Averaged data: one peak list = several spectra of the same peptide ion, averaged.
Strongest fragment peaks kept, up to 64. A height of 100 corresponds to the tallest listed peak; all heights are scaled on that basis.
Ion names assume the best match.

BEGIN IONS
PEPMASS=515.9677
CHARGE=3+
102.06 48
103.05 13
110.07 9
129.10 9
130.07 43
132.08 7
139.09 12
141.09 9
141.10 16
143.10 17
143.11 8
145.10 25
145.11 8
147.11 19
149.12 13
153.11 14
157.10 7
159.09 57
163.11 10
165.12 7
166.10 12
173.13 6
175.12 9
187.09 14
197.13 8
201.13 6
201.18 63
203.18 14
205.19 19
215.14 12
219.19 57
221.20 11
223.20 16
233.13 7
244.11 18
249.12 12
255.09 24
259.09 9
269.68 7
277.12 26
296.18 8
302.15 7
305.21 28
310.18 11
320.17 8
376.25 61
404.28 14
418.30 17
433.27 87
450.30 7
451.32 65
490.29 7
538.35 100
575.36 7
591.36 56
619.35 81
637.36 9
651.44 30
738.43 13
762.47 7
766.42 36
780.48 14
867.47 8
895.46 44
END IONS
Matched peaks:
451.32  y1 +K[iTRAQ8plex]
538.35  y2 +S
269.68  y2++
651.44  y3 +L
780.48  y4 +E
376.25  b1 +[iTRAQ8plex]-A
433.27  b2 +G
619.35  b3 +W
766.42  b4 +F
895.46  b5 +E
762.47  y4-H2O
591.36  a3
738.43  a4
867.47  a5
173.13  internal-LS-CO
201.13  internal-LS
244.11  internal-GW
249.12  internal-FE-CO
277.12  internal-FE
102.06  imm. E
159.09  imm. W
305.21  cleaved tag
Best candidate: [iTRAQ8plex]-AGWFELSK[iTRAQ8plex] (0.99)
PTMs: an iTRAQ 8-plex tag on the N-terminus and an iTRAQ 8-plex tag on K8
Chemical formula: C59[13C]14H112N16[15N]2O18
Theoretical neutral mass: 1544.8812 Da
Matched intensity: 57%
Bonds covered: 7 of 7
Protein's organism: Escherichia coli

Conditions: Species sampled: Escherichia coli. Fragmentation type: HCD.